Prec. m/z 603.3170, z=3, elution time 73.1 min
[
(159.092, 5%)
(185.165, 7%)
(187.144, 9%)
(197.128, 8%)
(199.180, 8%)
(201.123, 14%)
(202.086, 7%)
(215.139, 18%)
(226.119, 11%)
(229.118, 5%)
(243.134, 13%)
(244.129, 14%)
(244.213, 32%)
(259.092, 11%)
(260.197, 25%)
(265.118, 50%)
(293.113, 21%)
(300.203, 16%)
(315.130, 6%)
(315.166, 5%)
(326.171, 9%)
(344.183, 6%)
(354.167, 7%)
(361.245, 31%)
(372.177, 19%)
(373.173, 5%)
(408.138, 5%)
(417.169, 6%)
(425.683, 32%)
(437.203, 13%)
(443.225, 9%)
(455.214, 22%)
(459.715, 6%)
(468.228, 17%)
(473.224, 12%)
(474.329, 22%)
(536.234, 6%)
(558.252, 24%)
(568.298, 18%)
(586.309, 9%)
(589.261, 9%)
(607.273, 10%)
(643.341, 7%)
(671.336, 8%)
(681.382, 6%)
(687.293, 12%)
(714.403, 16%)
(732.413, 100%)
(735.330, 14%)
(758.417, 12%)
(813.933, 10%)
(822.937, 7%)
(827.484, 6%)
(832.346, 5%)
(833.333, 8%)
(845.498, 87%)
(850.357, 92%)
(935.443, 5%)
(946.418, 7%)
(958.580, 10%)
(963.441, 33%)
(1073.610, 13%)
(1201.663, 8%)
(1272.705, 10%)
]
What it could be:
1) YEDKAQDIIEELTIK, probability 0.99
Modified residues: none
Monoisotopic mass: 1806.9251 Da
Precursor mass error: +2.2 ppm
Matched intensity: 78%
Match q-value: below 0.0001
Marked peaks:
[
(159.092, 5%) ?
(185.165, 7%) ?
(187.144, 9%) int LT-28
(197.128, 8%) int LT-18
(199.180, 8%) ?
(201.123, 14%) int DI-28
(202.086, 7%) ?
(215.139, 18%) int LT
(226.119, 11%) ?
(229.118, 5%) int DI
(243.134, 13%) int IE
(244.129, 14%) int DK
(244.213, 32%) ?
(259.092, 11%) int EE
(260.197, 25%) y2
(265.118, 50%) a2
(293.113, 21%) b2
(300.203, 16%) ?
(315.130, 6%) int AQD
(315.166, 5%) int DKA
(326.171, 9%) int ELT-18
(344.183, 6%) int ELT
(354.167, 7%) int IEE-18
(361.245, 31%) y3
(372.177, 19%) int IEE
(373.173, 5%) int EDK
(408.138, 5%) b3
(417.169, 6%) b7-17(2+)
(425.683, 32%) b7(2+)
(437.203, 13%) ?
(443.225, 9%) int DKAQ
(455.214, 22%) ?
(459.715, 6%) ?
(468.228, 17%) ?
(473.224, 12%) b8-18(2+)
(474.329, 22%) y4
(536.234, 6%) b4
(558.252, 24%) ?
(568.298, 18%) ?
(586.309, 9%) ?
(589.261, 9%) b5-18
(607.273, 10%) b5
(643.341, 7%) ?
(671.336, 8%) ?
(681.382, 6%) ?
(687.293, 12%) ?
(714.403, 16%) y6-18
(732.413, 100%) y6
(735.330, 14%) b6
(758.417, 12%) y13(2+)
(813.933, 10%) y14-18(2+)
(822.937, 7%) y14(2+)
(827.484, 6%) y7-18
(832.346, 5%) b7-18
(833.333, 8%) b7-17
(845.498, 87%) y7
(850.357, 92%) b7
(935.443, 5%) a8
(946.418, 7%) b8-17
(958.580, 10%) y8
(963.441, 33%) b8
(1073.610, 13%) y9
(1201.663, 8%) y10
(1272.705, 10%) y11
]

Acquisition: Species sampled: Entamoeba histolytica HM-1:IMSS. DSP crosslinking, anti-HA agarose immunoprecipitation, HA-peptide elution; SP3 cleanup, reduction/alkylation, on-bead trypsin digestion; nanoLC C18 reverse-phase, Orbitrap Fusion Lumos DDA with HCD; Mascot/Scaffold search. Conditions of this sample: strain: HM-1:IMSS; material: trophozoites; genotype: empty vector (pEhEx-HA mock); treatment: DSP crosslinking; medium: BIS medium; extract: anti-HA co-immunoprecipitation eluate. Digest: trypsin. MS/MS acquired on Orbitrap Fusion Lumos.